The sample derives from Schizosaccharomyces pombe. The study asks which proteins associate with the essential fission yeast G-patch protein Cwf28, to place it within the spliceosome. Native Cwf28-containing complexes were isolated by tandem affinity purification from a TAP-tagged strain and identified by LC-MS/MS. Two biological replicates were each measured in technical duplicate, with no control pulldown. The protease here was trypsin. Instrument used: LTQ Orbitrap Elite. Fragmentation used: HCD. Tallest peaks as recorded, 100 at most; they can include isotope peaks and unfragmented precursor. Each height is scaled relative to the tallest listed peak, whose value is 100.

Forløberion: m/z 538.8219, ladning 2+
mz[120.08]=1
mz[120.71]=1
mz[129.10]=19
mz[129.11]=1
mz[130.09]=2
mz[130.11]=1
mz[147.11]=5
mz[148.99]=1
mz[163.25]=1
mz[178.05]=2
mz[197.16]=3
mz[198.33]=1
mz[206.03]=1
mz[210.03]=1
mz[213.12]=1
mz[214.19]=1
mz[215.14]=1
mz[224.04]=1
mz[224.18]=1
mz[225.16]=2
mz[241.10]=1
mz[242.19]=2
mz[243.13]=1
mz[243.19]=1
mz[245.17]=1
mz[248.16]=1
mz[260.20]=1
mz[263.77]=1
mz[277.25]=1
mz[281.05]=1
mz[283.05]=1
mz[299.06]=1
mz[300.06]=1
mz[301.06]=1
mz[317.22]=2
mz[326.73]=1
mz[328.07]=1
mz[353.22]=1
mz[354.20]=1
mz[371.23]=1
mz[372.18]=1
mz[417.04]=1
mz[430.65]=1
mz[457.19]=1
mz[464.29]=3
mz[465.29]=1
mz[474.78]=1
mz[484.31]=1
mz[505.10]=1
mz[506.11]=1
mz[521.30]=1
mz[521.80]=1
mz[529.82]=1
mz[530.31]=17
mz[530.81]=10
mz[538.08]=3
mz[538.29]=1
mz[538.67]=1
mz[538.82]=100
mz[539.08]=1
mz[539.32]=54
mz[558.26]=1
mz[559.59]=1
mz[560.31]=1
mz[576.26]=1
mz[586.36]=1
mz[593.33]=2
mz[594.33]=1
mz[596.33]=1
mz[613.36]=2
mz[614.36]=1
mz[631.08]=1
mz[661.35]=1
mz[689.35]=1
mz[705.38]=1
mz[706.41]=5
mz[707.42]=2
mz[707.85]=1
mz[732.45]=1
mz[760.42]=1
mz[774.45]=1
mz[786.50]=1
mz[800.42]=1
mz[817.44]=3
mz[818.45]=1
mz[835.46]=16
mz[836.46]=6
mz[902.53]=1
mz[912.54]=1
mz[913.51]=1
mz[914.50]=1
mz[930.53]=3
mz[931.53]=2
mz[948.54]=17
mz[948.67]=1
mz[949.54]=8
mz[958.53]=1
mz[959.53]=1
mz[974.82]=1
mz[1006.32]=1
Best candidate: KLELEFGLK
Probability: 99%
PTMs: none | Formula: C51H85N11O14 | Share of listed intensity explained: 92% | Cleavages seen: 8 of 8 | Protein match: Pre-mRNA-splicing factor cwf2 (cwf2, P87126) | Position in protein: 296-304 | Organism: Schizosaccharomyces pombe | Residues the ladder does not order: none
Peak identities:
mz,ion
120.08,immonium F
129.10,y1-H2O
130.09,y1-NH3
130.11,y1-H2O isotope
147.11,y1
214.19,a2
215.14,int(LE-CO)
224.18,b2-H2O
225.16,b2-NH3
242.19,b2
243.13,int(LE)
243.19,b2 isotope
260.20,y2
317.22,y3
353.22,b3-H2O
354.20,b3-NH3
371.23,b3
372.18,int(ELE)
464.29,y4
465.29,y4 isotope
474.78,y8++
484.31,b4
529.82,precursor-H2O++
530.31,precursor-NH3++
530.81,precursor-NH3++ isotope
538.82,precursor++
539.32,precursor++ isotope
593.33,y5
594.33,y5 isotope
596.33,b5-NH3
613.36,b5
614.36,b5 isotope
706.41,y6
707.42,y6 isotope
760.42,b6
800.42,b7-NH3
817.44,b7
818.45,b7 isotope
835.46,y7
836.46,y7 isotope
902.53,a8
930.53,b8
931.53,b8 isotope
948.54,y8
949.54,y8 isotope